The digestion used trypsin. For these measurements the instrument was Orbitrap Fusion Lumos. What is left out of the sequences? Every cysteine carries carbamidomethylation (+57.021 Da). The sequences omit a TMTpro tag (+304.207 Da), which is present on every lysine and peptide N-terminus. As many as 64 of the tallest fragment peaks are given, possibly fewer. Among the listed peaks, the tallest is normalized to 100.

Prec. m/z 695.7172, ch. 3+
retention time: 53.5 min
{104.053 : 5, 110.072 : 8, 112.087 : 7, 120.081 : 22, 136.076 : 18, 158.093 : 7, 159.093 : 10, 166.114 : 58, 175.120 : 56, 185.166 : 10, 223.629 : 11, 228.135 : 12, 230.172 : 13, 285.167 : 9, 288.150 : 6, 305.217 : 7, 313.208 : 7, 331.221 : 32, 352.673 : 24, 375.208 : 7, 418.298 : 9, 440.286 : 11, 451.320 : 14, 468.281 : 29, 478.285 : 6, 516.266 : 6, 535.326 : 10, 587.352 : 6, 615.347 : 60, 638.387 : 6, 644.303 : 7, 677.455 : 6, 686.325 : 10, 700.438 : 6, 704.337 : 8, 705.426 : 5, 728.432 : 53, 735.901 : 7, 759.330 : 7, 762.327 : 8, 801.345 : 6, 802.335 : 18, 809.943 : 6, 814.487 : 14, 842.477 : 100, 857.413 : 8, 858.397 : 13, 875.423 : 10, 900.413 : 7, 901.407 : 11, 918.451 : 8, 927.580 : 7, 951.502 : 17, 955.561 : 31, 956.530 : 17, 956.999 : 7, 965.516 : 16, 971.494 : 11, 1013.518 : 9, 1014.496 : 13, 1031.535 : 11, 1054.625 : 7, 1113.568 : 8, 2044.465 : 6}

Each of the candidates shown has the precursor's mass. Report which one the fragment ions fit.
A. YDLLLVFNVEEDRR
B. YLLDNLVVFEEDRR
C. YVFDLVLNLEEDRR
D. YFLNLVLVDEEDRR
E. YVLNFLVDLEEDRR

Answer: D
The matched b and y ions number 8 for A, 8 for B, 8 for C, 15 for D and 10 for E.

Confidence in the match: 99%
Matched peaks: 112.087: R-NH3 immonium; 120.081: F immonium; 136.076: Y immonium; 158.093: y1-NH3; 166.114: y2(2+); 175.120: y1; 223.629: y3(2+); 228.135: internal LN; 288.150: y4(2+); 305.217: cleaved tag; 331.221: y2; 352.673: y5(2+); 440.286: a1; 468.281: b1; 516.266: y8(2+); 587.352: a2; 615.347: b2; 686.325: y5-H2O; 700.438: a3; 704.337: y5; 728.432: b3; 735.901: y12(2+); 801.345: y6-H2O; 802.335: y6-NH3; 814.487: a4; 842.477: b4; 900.413: y7-H2O; 901.407: y7-NH3; 955.561: b5; 1013.518: y8-H2O; 1014.496: y8-NH3; 1054.625: b6; 1113.568: y9-NH3